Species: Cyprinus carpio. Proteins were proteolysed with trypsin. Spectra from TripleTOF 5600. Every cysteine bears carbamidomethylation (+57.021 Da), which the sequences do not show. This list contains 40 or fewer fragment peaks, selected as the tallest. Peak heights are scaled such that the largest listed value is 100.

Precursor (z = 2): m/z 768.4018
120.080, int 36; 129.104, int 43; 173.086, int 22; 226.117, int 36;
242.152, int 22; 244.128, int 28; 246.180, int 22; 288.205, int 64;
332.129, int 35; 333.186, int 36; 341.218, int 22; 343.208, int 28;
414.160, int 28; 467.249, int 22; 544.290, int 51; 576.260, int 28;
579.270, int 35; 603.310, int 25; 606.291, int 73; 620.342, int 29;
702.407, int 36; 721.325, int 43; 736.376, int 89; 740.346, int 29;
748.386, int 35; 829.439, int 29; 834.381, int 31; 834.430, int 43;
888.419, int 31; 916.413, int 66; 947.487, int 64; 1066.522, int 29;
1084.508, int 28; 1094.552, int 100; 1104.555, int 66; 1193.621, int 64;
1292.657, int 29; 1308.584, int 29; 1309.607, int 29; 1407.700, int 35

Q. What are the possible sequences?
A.
#1 KDVVFLLDASDGTR: confident

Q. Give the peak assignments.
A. 120.08 (imm. F); 226.12 (b2-H2O); 244.13 (b2); 333.19 (y3); 606.29 (y6); 702.41 (b6); 721.33 (y7); 834.38 (y8); 947.49 (y9); 1094.55 (y10); 1193.62 (y11); 1407.70 (y13)